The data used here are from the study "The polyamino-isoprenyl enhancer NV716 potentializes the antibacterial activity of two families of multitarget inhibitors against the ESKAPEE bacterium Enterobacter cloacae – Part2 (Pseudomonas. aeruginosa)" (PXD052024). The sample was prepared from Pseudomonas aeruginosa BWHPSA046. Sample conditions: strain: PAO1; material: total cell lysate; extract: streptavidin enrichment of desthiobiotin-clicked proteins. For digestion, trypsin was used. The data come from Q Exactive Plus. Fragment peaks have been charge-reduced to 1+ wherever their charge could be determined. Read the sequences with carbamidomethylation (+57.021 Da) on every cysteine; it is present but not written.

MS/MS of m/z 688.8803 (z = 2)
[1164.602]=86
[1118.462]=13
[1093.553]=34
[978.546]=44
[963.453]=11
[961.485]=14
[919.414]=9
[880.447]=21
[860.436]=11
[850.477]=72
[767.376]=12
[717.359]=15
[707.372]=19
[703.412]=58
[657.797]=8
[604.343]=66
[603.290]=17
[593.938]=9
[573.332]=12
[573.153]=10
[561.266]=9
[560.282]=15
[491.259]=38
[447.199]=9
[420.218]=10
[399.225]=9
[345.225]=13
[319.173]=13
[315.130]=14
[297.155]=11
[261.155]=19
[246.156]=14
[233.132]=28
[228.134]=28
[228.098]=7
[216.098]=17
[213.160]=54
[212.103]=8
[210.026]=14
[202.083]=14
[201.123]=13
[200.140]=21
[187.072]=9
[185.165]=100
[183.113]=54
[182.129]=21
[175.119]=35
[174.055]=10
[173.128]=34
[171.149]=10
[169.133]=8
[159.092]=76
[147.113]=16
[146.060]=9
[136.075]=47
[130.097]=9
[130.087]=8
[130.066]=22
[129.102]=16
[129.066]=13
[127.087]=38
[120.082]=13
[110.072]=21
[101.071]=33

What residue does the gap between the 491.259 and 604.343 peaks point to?
Here the gap is 113.084, a match for leucine or isoleucine (L/I) with its residue mass of 113.084.

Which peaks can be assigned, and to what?
175.119 is y(1) | 319.173 is y(3) | 420.218 is y(4) | 491.259 is y(5) | 604.343 is y(6) | 703.412 is y(7) | 850.477 is y(8) | 978.546 is y(9) | 1093.553 is y(10) | 1164.602 is y(11) | 213.160 is b(2) | 399.225 is b(4) | 185.165 is a(2) | 187.072 is internal-AD | 315.130 is internal-ADQ | 101.071 is imm. Q | 120.082 is imm. F

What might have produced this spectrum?
LVADQFVIATGSR [99%]

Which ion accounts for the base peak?
m/z 185.165, ion a(2), the first 2 residues (LV), charge 1+, minus CO.

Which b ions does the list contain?
b2 and b4.

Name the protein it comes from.
Soluble pyridine nucleotide transhydrogenase (sthA, P57112), residues 136 to 148.

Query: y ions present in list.
y1, y3, y4, y5, y6, y7, y8, y9, y10 and y11.